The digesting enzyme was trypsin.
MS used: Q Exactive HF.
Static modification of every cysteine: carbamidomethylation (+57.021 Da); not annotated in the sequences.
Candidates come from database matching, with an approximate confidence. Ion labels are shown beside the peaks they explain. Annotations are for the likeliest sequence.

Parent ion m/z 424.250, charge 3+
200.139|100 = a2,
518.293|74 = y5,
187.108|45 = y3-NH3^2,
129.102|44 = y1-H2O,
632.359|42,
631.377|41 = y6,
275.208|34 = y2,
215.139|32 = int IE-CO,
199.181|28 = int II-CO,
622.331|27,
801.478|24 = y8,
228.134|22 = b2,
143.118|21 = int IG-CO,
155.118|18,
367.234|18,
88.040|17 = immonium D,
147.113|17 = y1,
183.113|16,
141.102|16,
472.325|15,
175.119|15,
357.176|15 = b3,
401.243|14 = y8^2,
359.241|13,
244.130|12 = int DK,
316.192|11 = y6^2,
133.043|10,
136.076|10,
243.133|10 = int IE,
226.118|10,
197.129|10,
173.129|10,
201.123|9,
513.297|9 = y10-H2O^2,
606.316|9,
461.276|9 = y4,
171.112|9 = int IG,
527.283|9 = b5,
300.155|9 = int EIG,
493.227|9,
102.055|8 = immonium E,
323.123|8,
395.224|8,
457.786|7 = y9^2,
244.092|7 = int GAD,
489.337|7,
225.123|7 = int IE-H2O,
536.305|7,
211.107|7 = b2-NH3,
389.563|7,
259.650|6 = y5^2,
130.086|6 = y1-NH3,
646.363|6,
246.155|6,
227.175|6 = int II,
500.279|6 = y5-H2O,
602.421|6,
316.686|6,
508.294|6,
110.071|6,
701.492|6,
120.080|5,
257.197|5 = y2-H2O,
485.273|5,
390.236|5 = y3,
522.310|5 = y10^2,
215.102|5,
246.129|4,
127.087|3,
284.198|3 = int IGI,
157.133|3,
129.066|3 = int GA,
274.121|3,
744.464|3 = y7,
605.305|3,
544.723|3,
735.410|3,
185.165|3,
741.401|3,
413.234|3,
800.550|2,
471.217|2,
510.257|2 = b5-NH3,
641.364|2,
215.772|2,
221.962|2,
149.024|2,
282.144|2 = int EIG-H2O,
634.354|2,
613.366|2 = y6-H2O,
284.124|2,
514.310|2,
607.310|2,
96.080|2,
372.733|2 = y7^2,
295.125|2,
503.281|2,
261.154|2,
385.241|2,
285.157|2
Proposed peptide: NIEIGIIGADKK (prob. 99%)
Modifications: none | Calculated monoisotopic mass: 1269.7293 Da | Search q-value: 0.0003 | Residues the ladder does not order: N1-I2